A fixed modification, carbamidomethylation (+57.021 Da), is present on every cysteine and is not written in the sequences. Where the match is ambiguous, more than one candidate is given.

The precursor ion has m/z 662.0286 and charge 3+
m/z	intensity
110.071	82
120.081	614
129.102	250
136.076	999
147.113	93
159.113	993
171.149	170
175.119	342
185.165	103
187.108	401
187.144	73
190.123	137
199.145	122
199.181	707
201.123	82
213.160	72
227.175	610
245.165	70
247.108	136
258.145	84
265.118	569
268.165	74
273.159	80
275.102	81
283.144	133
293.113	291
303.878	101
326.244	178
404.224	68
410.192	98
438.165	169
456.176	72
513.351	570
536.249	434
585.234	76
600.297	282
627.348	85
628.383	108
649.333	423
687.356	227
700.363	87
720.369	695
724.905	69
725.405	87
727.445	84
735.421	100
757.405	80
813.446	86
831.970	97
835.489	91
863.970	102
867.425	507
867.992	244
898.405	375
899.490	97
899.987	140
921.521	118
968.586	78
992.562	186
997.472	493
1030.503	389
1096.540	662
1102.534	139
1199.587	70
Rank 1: SVATLLM[Oxidation]HM[Oxidation]LQVDPLKR (very high, 99%)
Mods: oxidation on M7 and oxidation on M9; Calculated monoisotopic mass: 1983.0645 Da; Mass error: -0.3 ppm; Matched intensity: 22%; Backbone bonds with an ion: 9 of 16; Organism: Homo sapiens
Ion assignments: 110.071 -> immonium H, 159.113 -> a2, 175.119 -> y1, 187.108 -> b2, 258.145 -> b3, 513.351 -> y4, 628.383 -> y5, 700.363 -> y11++, 727.445 -> y6, 813.446 -> y13++, 831.970 -> y14-CH4SO++, 863.970 -> y14++, 899.490 -> y15++, 899.987 -> y15++ isotope, 968.586 -> y8
Likely interfering peptide: EYYFAITMER (2+, m/z 661.81): 293.113 -> b2, 456.176 -> b3, 536.249 -> y4, 649.333 -> y5, 720.369 -> y6, 1030.503 -> y8

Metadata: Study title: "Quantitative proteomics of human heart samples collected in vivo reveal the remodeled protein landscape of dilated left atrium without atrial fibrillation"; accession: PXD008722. Species: Homo sapiens. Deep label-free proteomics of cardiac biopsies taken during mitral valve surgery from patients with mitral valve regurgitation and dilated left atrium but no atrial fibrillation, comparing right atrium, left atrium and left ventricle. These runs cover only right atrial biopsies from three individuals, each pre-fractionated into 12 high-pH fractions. The proteins were cleaved with trypsin. The mass spectrometer used was Q Exactive, with HCD as the fragmentation method.